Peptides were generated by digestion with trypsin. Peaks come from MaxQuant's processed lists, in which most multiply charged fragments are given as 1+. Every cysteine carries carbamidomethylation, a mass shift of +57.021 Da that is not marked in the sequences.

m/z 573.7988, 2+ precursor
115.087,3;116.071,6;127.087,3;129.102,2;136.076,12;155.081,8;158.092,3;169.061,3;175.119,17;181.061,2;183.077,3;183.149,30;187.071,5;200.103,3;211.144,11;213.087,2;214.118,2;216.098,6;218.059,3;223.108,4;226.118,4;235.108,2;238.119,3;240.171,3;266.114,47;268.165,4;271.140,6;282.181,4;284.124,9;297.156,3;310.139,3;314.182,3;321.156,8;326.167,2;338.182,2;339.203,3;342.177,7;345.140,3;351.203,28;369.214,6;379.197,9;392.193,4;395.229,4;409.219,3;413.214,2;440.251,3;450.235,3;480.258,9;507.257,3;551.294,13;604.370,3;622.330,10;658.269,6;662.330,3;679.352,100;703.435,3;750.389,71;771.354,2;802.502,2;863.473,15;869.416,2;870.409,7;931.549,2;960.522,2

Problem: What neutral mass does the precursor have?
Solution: It comes to 1145.583 Da, via (m/z − 1.00728) × 2.

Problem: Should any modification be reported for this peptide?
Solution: No modifications to list.

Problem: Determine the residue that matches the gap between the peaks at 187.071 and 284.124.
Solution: For a gap of 97.053, the match is proline (P), with residue mass 97.053.

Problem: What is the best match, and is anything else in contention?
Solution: EGPLAGAAAAYR - high, 99%

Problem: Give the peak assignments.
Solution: 175.12 (y1), 338.18 (y2), 409.22 (y3), 480.26 (y4), 551.29 (y5), 622.33 (y6), 679.35 (y7), 750.39 (y8), 863.47 (y9), 960.52 (y10), 187.07 (b2), 284.12 (b3), 158.09 (y1-17), 321.16 (y2-17), 392.19 (y3-17), 662.33 (y7-17), 169.06 (b2-18), 266.11 (b3-18), 379.20 (b4-18), 450.24 (b5-18), 507.26 (b6-18), 127.09 (internal GP-28), 155.08 (internal GP), 183.15 (internal PL-28), 200.10 (internal AGA), 211.14 (internal PL), 214.12 (internal AAA), 235.11 (internal AY), 268.17 (internal GPL), 271.14 (internal AGAA), 282.18 (internal PLA), 339.20 (internal GPLA), 136.08 (Y immonium)

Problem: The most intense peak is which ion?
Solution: m/z 679.352 = y7; the last 7 residues (GAAAAYR), charge 1+.

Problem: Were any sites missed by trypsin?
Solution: Zero missed sites.

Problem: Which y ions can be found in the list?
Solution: y1, y2, y3, y4, y5, y6, y7, y8, y9 and y10.

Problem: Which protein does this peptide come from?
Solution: SFRICE_003099 (SFRICE_003099, A0A2H1V0S4, Spodoptera frugiperda), residues 388 to 399; it is shared, with other genes numbering 1.